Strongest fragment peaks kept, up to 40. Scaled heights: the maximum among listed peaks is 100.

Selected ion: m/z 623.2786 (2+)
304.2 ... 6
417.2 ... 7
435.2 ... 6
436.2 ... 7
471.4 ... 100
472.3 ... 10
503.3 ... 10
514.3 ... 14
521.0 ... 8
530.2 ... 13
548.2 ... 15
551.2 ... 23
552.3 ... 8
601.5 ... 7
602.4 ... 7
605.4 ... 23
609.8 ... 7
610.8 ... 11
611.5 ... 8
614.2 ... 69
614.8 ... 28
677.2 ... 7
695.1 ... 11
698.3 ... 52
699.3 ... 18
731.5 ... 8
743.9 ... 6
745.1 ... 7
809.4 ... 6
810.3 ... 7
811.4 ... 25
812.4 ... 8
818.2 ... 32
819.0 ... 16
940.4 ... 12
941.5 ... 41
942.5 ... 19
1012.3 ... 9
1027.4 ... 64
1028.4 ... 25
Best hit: SMSELFDMASK (secure, 99%)
Mods: none | Formula: C52H84N12O19S2 | Monoisotopic mass: 1244.5417 Da | Share of listed intensity explained: 61% | Bonds covered: 8 of 10 | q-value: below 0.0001 | Source protein: Threonine synthase-like 1 (CGI_10009616, K1PRV2) | Taxon: Magallana gigas | Measured neutral mass: 1244.543 Da | Stretches of unproven order: S1-M2, S10-K11
What each peak is: 417.2 -> b(4)-H2O, 435.2 -> b(4), 436.2 -> y(4), 514.3 -> y(9)(2+), 530.2 -> b(5)-H2O, 548.2 -> b(5), 551.2 -> y(5), 552.3 -> y(5) iso1, 614.2 -> precursor-H2O(2+), 677.2 -> b(6)-H2O, 695.1 -> b(6), 698.3 -> y(6), 699.3 -> y(6) iso1, 810.3 -> b(7), 811.4 -> y(7), 812.4 -> y(7) iso1, 940.4 -> y(8), 941.5 -> b(8), 942.5 -> b(8) iso1, 1012.3 -> b(9), 1027.4 -> y(9), 1028.4 -> y(9) iso1

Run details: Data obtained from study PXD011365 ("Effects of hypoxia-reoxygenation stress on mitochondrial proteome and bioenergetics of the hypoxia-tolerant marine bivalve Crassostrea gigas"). Taxonomy: Magallana gigas. Recorded for this sample: material: gill mitochondria; extract: phosphoprotein-enriched mitochondrial proteins. Digestion was done with trypsin. Low-resolution MS/MS; allow 0.5 m/z on fragment masses.